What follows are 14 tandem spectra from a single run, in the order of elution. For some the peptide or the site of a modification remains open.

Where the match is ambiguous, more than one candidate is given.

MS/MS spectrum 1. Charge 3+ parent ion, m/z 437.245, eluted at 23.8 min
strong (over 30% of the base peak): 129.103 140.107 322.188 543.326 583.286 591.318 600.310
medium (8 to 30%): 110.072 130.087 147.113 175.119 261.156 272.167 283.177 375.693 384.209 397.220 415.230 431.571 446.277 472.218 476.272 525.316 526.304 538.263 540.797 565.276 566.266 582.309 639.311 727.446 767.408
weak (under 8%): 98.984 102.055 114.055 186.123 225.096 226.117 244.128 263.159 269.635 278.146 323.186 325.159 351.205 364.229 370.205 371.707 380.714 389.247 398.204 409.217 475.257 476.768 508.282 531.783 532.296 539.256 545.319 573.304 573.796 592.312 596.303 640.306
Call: KTESHK(+56.03)PGKNK
P(correct): 90%
Theoretical neutral mass: 1308.7150 Da; Matched intensity: 64%; Source protein: Histone H2A type 2-B (H2AC21, Q8IUE6); Location: 120-130
Fragment assignments:
- 102.06: E immonium
- 110.07: H immonium
- 129.10: y(1)-H2O
- 130.09: y(1)-NH3
- 147.11: y(1)
- 186.12: GK internal
- 244.13: y(2)-NH3
- 261.16: y(2)
- 272.17: y(5)²⁺
- 283.18: PGK internal
- 322.19: HK(+56.03) internal
- 364.23: y(6)²⁺
- 375.69: b(6)-NH3²⁺
- 384.21: b(6)²⁺
- 389.25: y(3)
- 397.22: PGKN internal
- 431.57: precursor-NH3³⁺
- 446.28: y(4)
- 476.27: y(8)²⁺
- 526.30: y(5)-NH3
- 531.78: y(9)-H2O²⁺
- 538.26: ESHK(+56.03) internal
- 540.80: y(9)²⁺
- 543.33: y(5)
- 565.28: b(5)-H2O
- 566.27: b(5)-NH3
- 573.30: b(10)-H2O²⁺
- 573.80: b(10)-NH3²⁺
- 582.31: b(10)²⁺
- 583.29: b(5)
- 591.32: y(10)²⁺
- 727.45: y(6)
- 767.41: b(6)

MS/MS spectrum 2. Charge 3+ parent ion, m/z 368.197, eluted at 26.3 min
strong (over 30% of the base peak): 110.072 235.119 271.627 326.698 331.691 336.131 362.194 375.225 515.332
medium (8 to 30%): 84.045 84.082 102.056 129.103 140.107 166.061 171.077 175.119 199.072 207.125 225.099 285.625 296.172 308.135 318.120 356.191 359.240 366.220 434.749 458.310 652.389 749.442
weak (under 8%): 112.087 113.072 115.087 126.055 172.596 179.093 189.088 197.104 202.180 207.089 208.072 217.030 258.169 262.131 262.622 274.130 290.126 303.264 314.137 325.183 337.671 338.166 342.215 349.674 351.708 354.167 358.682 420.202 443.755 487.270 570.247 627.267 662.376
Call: ESHPHGVK(+56.03)R
P(correct): 90%
Theoretical neutral mass: 1101.5679 Da; Matched intensity: 68%; Source protein: Small acidic protein (SMAP, O00193); Location: 6-14
Fragment assignments:
- 84.05: E-H2O immonium
- 102.06: a(1)
- 110.07: H immonium
- 112.09: R-NH3 immonium
- 175.12: y(1)
- 189.09: a(2)
- 197.10: SH-CO internal
- 199.07: b(2)-H2O
- 207.09: SH-H2O internal
- 207.13: HP-CO internal
- 225.10: SH internal
- 235.12: HP internal
- 258.17: y(4)²⁺
- 285.63: b(5)-H2O²⁺
- 296.17: y(7)³⁺
- 314.14: b(6)-H2O²⁺
- 325.18: y(8)³⁺
- 326.70: y(5)²⁺
- 336.13: b(3)-H2O
- 342.22: y(2)-NH3
- 359.24: y(2)
- 362.19: precursor-H2O³⁺
- 375.23: y(6)²⁺
- 443.76: y(7)²⁺
- 458.31: y(3)
- 487.27: y(8)²⁺
- 515.33: y(4)
- 570.25: b(5)-H2O
- 627.27: b(6)-H2O
- 652.39: y(5)
- 749.44: y(6)

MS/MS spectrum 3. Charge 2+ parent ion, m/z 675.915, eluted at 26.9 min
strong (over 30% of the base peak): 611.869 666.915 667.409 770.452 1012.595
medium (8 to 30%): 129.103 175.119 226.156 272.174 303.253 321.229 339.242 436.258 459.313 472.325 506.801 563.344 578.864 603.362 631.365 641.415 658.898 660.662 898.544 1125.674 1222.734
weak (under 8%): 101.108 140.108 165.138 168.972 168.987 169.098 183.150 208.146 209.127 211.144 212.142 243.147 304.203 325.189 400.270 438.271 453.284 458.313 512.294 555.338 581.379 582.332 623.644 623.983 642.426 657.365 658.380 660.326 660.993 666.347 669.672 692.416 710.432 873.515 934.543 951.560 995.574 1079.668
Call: KPLNKEGK(+56.03)KPR
P(correct): 90%
Theoretical neutral mass: 1349.8143 Da; Matched intensity: 74%; Source protein: Small ribosomal subunit protein eS6 (RPS6, P62753); Location: 160-170
Fragment assignments:
- 101.11: a(1)
- 175.12: y(1)
- 183.15: PL-CO internal
- 208.15: b(2)-H2O
- 209.13: b(2)-NH3
- 211.14: PL internal
- 226.16: b(2)
- 243.15: NK internal
- 272.17: y(2)
- 321.23: b(3)-H2O
- 325.19: PLN internal
- 339.24: b(3)
- 400.27: y(3)
- 436.26: b(4)-NH3
- 453.28: b(4)
- 506.80: y(8)²⁺
- 563.34: y(9)²⁺
- 581.38: b(5)
- 603.36: y(10)-NH3²⁺
- 611.87: y(10)²⁺
- 641.42: y(5)
- 666.92: precursor-H2O²⁺
- 667.41: precursor-NH3²⁺
- 692.42: b(6)-H2O
- 710.43: b(6)
- 770.45: y(6)
- 898.54: y(7)
- 934.54: b(8)-NH3
- 951.56: b(8)
- 995.57: y(8)-NH3
- 1012.60: y(8)
- 1079.67: b(9)
- 1125.67: y(9)
- 1222.73: y(10)

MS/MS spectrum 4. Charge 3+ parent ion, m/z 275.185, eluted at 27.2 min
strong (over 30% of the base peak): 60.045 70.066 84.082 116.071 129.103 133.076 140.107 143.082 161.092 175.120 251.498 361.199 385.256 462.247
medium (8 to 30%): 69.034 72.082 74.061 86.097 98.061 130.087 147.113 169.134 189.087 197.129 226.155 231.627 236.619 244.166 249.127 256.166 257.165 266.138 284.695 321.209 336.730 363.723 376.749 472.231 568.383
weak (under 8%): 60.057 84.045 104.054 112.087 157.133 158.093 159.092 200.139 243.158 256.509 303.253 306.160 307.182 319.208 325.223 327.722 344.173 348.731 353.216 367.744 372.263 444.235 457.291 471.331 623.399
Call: AK(+56.03)PVKPK
P(correct): 75%
Fragment assignments:
- 70.07: P immonium
- 72.08: V immonium
- 74.06: y(1)²⁺
- 84.08: K-NH3 immonium
- 129.10: y(1)-H2O
- 130.09: y(1)-NH3
- 147.11: y(1)
- 226.16: y(2)-H2O
- 244.17: y(2)
- 256.17: b(2)
- 284.70: y(5)²⁺
- 325.22: a(3)
- 353.22: b(3)
- 372.26: y(3)
- 471.33: y(4)
- 568.38: y(5)

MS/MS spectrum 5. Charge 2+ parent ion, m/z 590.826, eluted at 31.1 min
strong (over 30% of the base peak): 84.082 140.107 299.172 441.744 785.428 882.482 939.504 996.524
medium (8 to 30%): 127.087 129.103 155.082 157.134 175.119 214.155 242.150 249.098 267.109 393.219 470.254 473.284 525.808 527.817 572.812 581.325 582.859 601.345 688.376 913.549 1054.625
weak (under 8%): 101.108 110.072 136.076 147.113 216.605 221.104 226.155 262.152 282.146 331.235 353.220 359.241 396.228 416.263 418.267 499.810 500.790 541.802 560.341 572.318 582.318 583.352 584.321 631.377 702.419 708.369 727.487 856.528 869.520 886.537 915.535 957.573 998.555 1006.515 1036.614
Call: K(+56.03)GGPPSQGGK(+56.03)R
P(correct): 75%
Close rivals: (+56.03)-KGGPPSQGGK(+56.03)R (confidence 15%)
Source protein: Ribosome biogenesis regulatory protein homolog (RRS1, Q15050); Location: 324-334
Fragment assignments, taking the likeliest candidate:
- 127.09: GP-CO internal
- 155.08: GP internal
- 157.13: a(1)
- 175.12: y(1)
- 214.16: a(2)
- 242.15: b(2)
- 282.15: b(3)-NH3
- 299.17: b(3)
- 359.24: y(2)
- 393.22: y(7)²⁺
- 396.23: b(4)
- 416.26: y(3)
- 441.74: y(8)²⁺
- 470.25: y(9)²⁺
- 473.28: y(4)
- 582.32: precursor-NH3²⁺
- 584.32: y(5)-NH3
- 601.35: y(5)
- 688.38: y(6)
- 708.37: b(7)
- 785.43: y(7)
- 882.48: y(8)
- 939.50: y(9)
- 996.52: y(10)

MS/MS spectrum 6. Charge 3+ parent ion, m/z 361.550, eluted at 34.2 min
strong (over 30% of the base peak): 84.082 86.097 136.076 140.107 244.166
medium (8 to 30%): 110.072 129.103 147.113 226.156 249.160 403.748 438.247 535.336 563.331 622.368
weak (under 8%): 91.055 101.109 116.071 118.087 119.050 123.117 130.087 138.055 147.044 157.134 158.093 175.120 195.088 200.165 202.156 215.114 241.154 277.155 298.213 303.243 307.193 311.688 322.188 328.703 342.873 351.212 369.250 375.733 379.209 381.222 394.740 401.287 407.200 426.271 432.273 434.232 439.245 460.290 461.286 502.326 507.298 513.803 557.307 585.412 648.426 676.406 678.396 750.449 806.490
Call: YIK(+56.03)K(+56.03)GHPK
P(correct): 90%
Theoretical neutral mass: 1081.6284 Da; Matched intensity: 70%; Source protein: Core histone macro-H2A.1 (MACROH2A1, O75367); Location: 31-38
Fragment assignments:
- 84.08: K-NH3 immonium
- 86.10: L/I immonium
- 101.11: K immonium
- 110.07: H immonium
- 129.10: y(1)-H2O
- 130.09: y(1)-NH3
- 136.08: Y immonium
- 147.11: y(1)
- 195.09: GH internal
- 226.16: y(2)-H2O
- 244.17: y(2)
- 249.16: a(2)
- 277.16: b(2)
- 298.21: IK(+56.03) internal
- 311.69: y(5)²⁺
- 369.25: K(+56.03)K(+56.03) internal
- 379.21: K(+56.03)GH internal
- 381.22: y(3)
- 403.75: y(6)²⁺
- 426.27: K(+56.03)K(+56.03)G internal
- 438.25: y(4)
- 460.29: y(7)²⁺
- 563.33: K(+56.03)K(+56.03)GH internal
- 622.37: y(5)
- 806.49: y(6)

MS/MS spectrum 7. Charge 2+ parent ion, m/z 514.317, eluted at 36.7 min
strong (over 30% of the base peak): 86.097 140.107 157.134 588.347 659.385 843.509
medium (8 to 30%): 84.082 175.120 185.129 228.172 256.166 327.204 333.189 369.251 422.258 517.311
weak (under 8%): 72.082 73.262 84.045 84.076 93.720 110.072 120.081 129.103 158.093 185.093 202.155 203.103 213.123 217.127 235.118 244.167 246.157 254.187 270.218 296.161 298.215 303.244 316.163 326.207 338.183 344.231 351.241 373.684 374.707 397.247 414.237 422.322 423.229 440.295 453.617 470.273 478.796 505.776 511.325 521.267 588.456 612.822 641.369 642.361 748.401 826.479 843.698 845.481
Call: AIK(+56.03)AAK(+56.03)SAR
P(correct): 90%
Theoretical neutral mass: 1026.6186 Da; Matched intensity: 68%; Source protein: Pannexin-1 (PANX1, Q96RD7); Location: 153-161
Fragment assignments:
- 86.10: L/I immonium
- 157.13: a(2)
- 158.09: y(1)-NH3
- 175.12: y(1)
- 185.13: b(2)
- 246.16: y(2)
- 256.17: b(5)²⁺
- 270.22: IK(+56.03)-CO internal
- 298.22: IK(+56.03) internal
- 316.16: y(3)-NH3
- 327.20: K(+56.03)AA internal
- 333.19: y(3)
- 351.24: b(3)-H2O
- 369.25: b(3)
- 414.24: AAK(+56.03)S internal
- 422.26: y(7)²⁺
- 478.80: y(8)²⁺
- 511.33: b(5)
- 517.31: y(4)
- 588.35: y(5)
- 641.37: y(6)-H2O
- 642.36: y(6)-NH3
- 659.39: y(6)
- 826.48: y(7)-NH3
- 843.51: y(7)

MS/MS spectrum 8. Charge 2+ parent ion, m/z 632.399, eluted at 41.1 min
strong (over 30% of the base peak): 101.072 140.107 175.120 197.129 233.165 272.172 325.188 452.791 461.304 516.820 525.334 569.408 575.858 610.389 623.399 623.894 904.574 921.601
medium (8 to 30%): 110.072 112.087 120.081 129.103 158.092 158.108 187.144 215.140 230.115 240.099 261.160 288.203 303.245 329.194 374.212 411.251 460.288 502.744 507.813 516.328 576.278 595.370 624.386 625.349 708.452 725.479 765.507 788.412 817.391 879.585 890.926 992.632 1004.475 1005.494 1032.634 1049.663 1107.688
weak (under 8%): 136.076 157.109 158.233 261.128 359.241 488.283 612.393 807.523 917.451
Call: ITQPVLK(+56.03)RPR
P(correct): 90%
Theoretical neutral mass: 1262.7823 Da; Matched intensity: 62%; Source protein: Ribosome assembly protein METTL17, mitochondrial (METTL17, Q9H7H0); Location: 388-397
Fragment assignments:
- 101.07: Q immonium
- 112.09: R-NH3 immonium
- 157.11: y(1)-H2O
- 158.09: y(1)-NH3
- 175.12: y(1)
- 187.14: a(2)
- 197.13: b(2)-H2O
- 215.14: b(2)
- 230.12: TQ internal
- 272.17: y(2)
- 325.19: b(3)-H2O
- 411.25: y(3)-NH3
- 452.79: y(7)-NH3²⁺
- 461.30: y(7)²⁺
- 516.82: y(8)-NH3²⁺
- 525.33: y(8)²⁺
- 575.86: y(9)²⁺
- 595.37: y(4)-NH3
- 612.39: y(4)
- 623.40: precursor-H2O²⁺
- 708.45: y(5)-NH3
- 725.48: y(5)
- 807.52: y(6)-NH3
- 904.57: y(7)-NH3
- 921.60: y(7)
- 992.63: b(8)
- 1032.63: y(8)-NH3
- 1049.66: y(8)

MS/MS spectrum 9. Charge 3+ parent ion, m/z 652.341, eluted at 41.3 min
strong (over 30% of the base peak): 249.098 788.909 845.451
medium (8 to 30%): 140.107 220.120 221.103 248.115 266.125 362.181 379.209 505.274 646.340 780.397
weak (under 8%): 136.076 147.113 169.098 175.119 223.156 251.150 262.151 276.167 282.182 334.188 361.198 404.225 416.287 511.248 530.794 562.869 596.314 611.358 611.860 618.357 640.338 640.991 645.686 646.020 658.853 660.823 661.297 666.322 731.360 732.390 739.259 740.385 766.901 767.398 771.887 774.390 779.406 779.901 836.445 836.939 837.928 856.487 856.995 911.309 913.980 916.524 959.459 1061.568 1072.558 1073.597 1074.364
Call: QHIPYREDK(+56.03)NLTGTAR
P(correct): 90%
Theoretical neutral mass: 1954.0021 Da; Matched intensity: 74%; Source protein: Casein kinase I isoform alpha (CSNK1A1, P48729); Location: 171-186
Fragment assignments:
- 136.08: Y immonium
- 175.12: y(1)
- 223.16: HI-CO internal
- 248.12: b(2)-H2O
- 249.10: b(2)-NH3
- 251.15: HI internal
- 266.13: b(2)
- 361.20: b(3)-H2O
- 362.18: b(3)-NH3
- 379.21: b(3)
- 404.23: y(4)
- 505.27: y(5)
- 511.25: b(8)-H2O²⁺
- 618.36: y(6)
- 646.34: precursor-H2O³⁺
- 658.85: y(11)²⁺
- 660.82: b(10)-NH3²⁺
- 661.30: PYRED internal
- 740.39: y(12)²⁺
- 767.40: b(12)-H2O²⁺
- 779.90: y(13)-H2O²⁺
- 780.40: y(13)-NH3²⁺
- 788.91: y(13)²⁺
- 836.45: y(14)-H2O²⁺
- 836.94: y(14)-NH3²⁺
- 845.45: y(14)²⁺
- 913.98: y(15)²⁺
- 916.52: y(8)

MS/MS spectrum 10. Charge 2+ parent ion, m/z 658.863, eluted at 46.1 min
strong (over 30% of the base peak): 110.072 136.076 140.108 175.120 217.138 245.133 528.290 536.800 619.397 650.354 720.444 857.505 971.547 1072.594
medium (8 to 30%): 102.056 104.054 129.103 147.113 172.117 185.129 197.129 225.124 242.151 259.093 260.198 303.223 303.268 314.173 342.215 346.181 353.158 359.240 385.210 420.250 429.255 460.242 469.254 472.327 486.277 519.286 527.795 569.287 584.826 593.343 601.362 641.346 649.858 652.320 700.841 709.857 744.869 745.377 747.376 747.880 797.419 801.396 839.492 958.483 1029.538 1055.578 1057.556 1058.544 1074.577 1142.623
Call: MLTNHTFIK(+56.03)R
P(correct): 90%
Theoretical neutral mass: 1315.7071 Da; Matched intensity: 60%; Source protein: Dual specificity mitogen-activated protein kinase kinase 2 (MAP2K2, P36507); Location: 362-371
Fragment assignments:
- 104.05: M immonium
- 110.07: H immonium
- 175.12: y(1)
- 217.14: a(2)
- 245.13: b(2)
- 342.22: y(2)-NH3
- 346.18: b(3)
- 353.16: TNH internal
- 359.24: y(2)
- 420.25: y(6)-H2O²⁺
- 429.26: y(6)²⁺
- 472.33: y(3)
- 486.28: y(7)²⁺
- 527.80: y(8)-H2O²⁺
- 528.29: y(8)-NH3²⁺
- 536.80: y(8)²⁺
- 584.83: y(9)-NH3²⁺
- 593.34: y(9)²⁺
- 619.40: y(4)
- 649.86: precursor-H2O²⁺
- 650.35: precursor-NH3²⁺
- 720.44: y(5)
- 839.49: y(6)-H2O
- 857.51: y(6)
- 958.48: b(8)
- 971.55: y(7)
- 1055.58: y(8)-NH3
- 1072.59: y(8)

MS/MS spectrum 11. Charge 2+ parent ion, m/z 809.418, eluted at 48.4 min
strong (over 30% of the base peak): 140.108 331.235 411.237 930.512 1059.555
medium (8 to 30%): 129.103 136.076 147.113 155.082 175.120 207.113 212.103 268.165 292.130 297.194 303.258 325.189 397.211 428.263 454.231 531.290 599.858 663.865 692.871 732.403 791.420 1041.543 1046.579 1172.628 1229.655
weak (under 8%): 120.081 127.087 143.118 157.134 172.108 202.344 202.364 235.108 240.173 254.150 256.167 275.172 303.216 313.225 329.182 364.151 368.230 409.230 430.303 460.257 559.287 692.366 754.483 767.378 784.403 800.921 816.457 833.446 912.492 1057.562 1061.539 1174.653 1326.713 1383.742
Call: AYGPGIEPTGNMVK(+56.03)K
P(correct): 90%
Theoretical neutral mass: 1616.8232 Da; Matched intensity: 55%; Source protein: Filamin-A (FLNA, P21333); Location: 286-300
Fragment assignments:
- 127.09: GP-CO internal
- 129.10: y(1)-H2O
- 136.08: Y immonium
- 147.11: y(1)
- 155.08: GP internal
- 207.11: a(2)
- 212.10: GPG internal
- 235.11: b(2)
- 268.17: PGI internal
- 292.13: b(3)
- 313.23: y(2)-H2O
- 325.19: GPGI internal
- 331.24: y(2)
- 397.21: PGIE internal
- 430.30: y(3)
- 531.29: a(6)
- 559.29: b(6)
- 663.87: y(12)²⁺
- 692.37: y(13)²⁺
- 692.87: y(13)²⁺ M+1
- 732.40: y(6)
- 767.38: b(8)-H2O
- 800.92: precursor-NH3²⁺
- 833.45: y(7)
- 912.49: y(8)-H2O
- 930.51: y(8)
- 1041.54: y(9)-H2O
- 1059.56: y(9)
- 1172.63: y(10)
- 1229.66: y(11)
- 1326.71: y(12)
- 1383.74: y(13)

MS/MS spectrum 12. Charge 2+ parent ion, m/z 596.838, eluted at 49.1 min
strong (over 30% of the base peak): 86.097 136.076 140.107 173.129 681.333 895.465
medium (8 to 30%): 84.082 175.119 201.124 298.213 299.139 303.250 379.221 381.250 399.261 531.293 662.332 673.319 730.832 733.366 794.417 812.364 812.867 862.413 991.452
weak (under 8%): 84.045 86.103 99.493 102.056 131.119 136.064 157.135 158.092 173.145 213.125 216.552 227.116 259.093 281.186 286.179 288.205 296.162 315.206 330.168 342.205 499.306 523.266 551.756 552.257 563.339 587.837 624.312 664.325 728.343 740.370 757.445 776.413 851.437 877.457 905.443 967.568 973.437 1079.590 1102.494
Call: IK(+56.03)TLGTGSFGR
P(correct): 90%
Theoretical neutral mass: 1191.6612 Da; Matched intensity: 44%; Source protein: cAMP-dependent protein kinase catalytic subunit alpha (PRKACA, P17612); Location: 47-57
Fragment assignments:
- 86.10: L/I immonium
- 158.09: y(1)-NH3
- 175.12: y(1)
- 281.19: b(2)-NH3
- 286.18: K(+56.03)T internal
- 298.21: b(2)
- 381.25: b(3)-H2O
- 399.26: b(3)
- 523.27: y(5)
- 531.29: y(10)-H2O²⁺
- 587.84: precursor-H2O²⁺
- 624.31: y(6)
- 681.33: y(7)
- 776.41: y(8)-H2O
- 794.42: y(8)
- 877.46: y(9)-H2O
- 895.47: y(9)
- 1079.59: y(10)

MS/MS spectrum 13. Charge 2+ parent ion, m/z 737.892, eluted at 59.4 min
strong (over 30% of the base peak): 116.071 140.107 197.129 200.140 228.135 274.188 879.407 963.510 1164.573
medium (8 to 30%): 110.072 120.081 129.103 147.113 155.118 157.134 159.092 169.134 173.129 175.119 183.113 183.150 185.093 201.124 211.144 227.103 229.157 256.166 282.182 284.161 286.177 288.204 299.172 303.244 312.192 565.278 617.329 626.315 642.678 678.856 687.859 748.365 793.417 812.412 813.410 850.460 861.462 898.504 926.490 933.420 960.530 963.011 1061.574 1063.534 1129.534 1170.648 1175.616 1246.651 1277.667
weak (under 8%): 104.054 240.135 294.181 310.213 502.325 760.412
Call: VPLTK(+56.03)MMEVDVR selected as M+1
P(correct): 90%
Theoretical neutral mass: 1472.7731 Da; Matched intensity: 34%; Source protein: Sphingosine-1-phosphate lyase 1 (SGPL1, O95470); Location: 259-270
Fragment assignments:
- 104.05: M immonium
- 169.13: a(2)
- 175.12: y(1)
- 197.13: b(2)
- 274.19: y(2)
- 294.18: PLT-H2O internal
- 310.21: b(3)
- 312.19: PLT internal
- 617.33: y(5)
- 678.86: y(11)-H2O²⁺
- 687.86: y(11)²⁺
- 748.37: y(6)
- 879.41: y(7)
- 1063.53: y(8)
- 1164.57: y(9)
- 1277.67: y(10)

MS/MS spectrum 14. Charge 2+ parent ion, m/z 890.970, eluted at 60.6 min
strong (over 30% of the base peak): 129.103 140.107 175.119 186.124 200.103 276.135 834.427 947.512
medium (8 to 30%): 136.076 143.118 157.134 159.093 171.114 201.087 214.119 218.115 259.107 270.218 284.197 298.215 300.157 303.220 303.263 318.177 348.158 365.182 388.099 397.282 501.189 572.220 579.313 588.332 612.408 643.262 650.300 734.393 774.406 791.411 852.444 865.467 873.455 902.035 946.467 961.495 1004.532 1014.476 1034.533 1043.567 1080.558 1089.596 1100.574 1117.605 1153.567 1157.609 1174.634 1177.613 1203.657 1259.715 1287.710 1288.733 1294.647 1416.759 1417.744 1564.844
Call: NVNAGGHK(+56.03)LGLGLEFQA
P(correct): 90%
Theoretical neutral mass: 1779.9268 Da; Matched intensity: 36%; Source protein: Non-selective voltage-gated ion channel VDAC1 (VDAC1, P21796); Location: 267-283
Fragment assignments:
- 186.12: a(2)
- 200.10: y(2)-H2O
- 201.09: y(2)-NH3
- 214.12: b(2)
- 218.12: y(2)
- 284.20: LGL internal
- 300.16: GLE internal
- 348.16: y(3)-NH3
- 365.18: y(3)
- 579.31: b(12)-NH3²⁺
- 650.30: b(7)
- 834.43: b(8)
- 947.51: b(9)
- 1004.53: b(10)
- 1100.57: b(11)-NH3
- 1117.61: b(11)
- 1157.61: b(12)-NH3
- 1174.63: b(12)
- 1259.72: a(13)
- 1287.71: b(13)
- 1416.76: b(14)

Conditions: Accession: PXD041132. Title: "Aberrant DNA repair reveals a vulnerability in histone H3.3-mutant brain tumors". The sample was taken from Homo sapiens. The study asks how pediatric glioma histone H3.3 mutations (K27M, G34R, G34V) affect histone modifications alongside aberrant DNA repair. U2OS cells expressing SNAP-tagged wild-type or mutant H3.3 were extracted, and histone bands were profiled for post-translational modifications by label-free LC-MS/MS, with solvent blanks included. Experimental condition: strain: U2OS; material: cells (histone gel bands from total extract). Proteolytic enzyme: trypsin. Instrument: Q Exactive HF (fragmentation by HCD).